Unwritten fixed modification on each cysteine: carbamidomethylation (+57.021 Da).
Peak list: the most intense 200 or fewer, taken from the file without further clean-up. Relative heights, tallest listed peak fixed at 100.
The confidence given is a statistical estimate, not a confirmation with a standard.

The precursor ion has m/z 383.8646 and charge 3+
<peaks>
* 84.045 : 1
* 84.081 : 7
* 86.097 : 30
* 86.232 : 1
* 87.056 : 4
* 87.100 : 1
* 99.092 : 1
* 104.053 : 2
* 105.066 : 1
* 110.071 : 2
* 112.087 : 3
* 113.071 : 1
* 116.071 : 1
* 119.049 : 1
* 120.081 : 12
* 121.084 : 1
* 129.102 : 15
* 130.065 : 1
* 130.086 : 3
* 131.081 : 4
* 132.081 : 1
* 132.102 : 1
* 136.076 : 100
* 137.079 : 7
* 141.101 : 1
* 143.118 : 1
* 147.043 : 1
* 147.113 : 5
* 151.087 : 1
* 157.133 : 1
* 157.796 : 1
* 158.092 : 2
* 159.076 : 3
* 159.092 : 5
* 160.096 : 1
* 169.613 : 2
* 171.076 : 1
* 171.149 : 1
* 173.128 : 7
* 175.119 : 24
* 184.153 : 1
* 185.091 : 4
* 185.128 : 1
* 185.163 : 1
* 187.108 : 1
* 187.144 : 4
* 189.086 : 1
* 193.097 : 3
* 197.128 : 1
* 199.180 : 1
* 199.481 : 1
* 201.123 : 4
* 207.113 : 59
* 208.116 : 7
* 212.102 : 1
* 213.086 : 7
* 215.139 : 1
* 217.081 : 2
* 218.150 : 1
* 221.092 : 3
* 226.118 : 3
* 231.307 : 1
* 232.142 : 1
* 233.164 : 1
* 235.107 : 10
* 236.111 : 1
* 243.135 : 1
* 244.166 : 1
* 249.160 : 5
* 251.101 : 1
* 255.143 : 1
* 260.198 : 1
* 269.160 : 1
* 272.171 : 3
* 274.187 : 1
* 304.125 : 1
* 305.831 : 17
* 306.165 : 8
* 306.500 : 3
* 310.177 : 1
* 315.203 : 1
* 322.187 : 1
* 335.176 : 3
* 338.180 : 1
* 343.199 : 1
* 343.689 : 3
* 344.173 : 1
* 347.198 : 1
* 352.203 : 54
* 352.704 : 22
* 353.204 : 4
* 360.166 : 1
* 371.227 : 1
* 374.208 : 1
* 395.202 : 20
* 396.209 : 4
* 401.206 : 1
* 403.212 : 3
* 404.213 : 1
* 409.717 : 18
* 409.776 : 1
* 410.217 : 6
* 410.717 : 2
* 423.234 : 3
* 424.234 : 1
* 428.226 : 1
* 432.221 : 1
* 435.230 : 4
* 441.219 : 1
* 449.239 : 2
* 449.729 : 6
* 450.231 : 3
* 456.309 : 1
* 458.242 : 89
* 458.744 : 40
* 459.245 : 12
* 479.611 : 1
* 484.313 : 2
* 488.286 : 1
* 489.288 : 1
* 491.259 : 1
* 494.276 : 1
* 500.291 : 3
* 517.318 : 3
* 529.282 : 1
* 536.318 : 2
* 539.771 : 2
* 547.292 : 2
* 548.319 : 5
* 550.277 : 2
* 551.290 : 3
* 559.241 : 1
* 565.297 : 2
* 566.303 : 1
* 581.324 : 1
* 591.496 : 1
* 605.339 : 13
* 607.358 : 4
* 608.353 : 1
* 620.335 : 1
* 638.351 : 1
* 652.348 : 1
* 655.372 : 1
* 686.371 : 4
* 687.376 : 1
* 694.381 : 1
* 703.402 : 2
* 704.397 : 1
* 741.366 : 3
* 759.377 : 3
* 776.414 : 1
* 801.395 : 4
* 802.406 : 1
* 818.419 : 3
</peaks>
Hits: {"AYPDWSVRR": "secure"}
PTMs: none
Calculated monoisotopic mass: 1148.5727 Da
Precursor error: -0.6 ppm
Cleavages seen: 6 of 8
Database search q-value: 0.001
Residues whose order the peaks leave open: S6-R8
Fragment matches:
- y1, 175.119
- y4, 517.318
- y5, 703.402
- y5^2, 352.203
- y6, 818.419
- y6^2, 409.717
- y7^2, 458.242
- y7^3, 305.831
- y8^2, 539.771
- b2, 235.107
- y1-NH3, 158.092
- y4-NH3, 500.291
- y5-NH3, 686.371
- y5-H2O^2, 343.199
- y5-NH3^2, 343.689
- y6-NH3, 801.395
- y6-NH3^2, 401.206
- y7-H2O^2, 449.239
- y7-NH3^2, 449.729
- a2, 207.113
- PD-CO internal, 185.091
- SV internal, 187.108
- PD internal, 213.086
- PDWSVR internal, 741.366
- Imm-R-NH3, 112.087
- Imm-Y, 136.076
- Imm-W, 159.092
- Imm-Y M+1, 137.079
- Imm-W M+1, 160.096
- a2 M+1, 208.116
- b2 M+1, 236.111
- y7^3 M+1, 306.165
- y7^3 M+2, 306.500
- y5^2 M+1, 352.704
- y5^2 M+2, 353.204
- y6^2 M+1, 410.217
- y6^2 M+2, 410.717
- y7-NH3^2 M+1, 450.231
- y7^2 M+1, 458.744
- y7^2 M+2, 459.245
- y5-NH3 M+1, 687.376

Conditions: Proteolytic enzyme: trypsin.